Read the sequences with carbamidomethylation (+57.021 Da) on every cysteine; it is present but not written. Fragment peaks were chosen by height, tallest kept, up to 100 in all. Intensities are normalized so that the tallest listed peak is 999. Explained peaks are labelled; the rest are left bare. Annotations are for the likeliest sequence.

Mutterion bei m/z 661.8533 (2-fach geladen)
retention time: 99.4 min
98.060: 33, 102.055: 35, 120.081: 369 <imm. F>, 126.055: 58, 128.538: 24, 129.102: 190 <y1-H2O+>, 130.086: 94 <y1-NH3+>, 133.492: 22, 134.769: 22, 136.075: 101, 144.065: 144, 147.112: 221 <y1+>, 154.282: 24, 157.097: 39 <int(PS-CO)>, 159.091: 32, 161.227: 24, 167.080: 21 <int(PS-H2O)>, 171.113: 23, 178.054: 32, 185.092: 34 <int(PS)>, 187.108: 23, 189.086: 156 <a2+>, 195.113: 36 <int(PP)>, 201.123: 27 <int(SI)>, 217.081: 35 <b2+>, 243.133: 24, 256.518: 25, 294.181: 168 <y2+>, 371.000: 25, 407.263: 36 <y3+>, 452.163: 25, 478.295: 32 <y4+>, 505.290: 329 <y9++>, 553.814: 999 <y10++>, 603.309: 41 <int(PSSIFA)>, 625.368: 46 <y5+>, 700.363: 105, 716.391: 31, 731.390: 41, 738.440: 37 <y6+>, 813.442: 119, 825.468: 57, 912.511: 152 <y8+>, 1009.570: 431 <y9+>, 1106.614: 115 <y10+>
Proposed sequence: DTPPSSIFALFK
Match confidence: 99%
Modified residues: none
Molecular formula: C63H95N13O18
Precursor error: +0.2 ppm
Share of listed intensity explained: 77%
Cleavages seen: 9 of 11

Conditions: Experimental condition: organism: human gut metagenome; material: feces; clinical group: healthy; extract: protein fraction from sequential DNA/RNA/protein extraction, in-gel tryptic digest. Proteins were cut into peptides with trypsin. Mass spectrometer used: Q Exactive HF.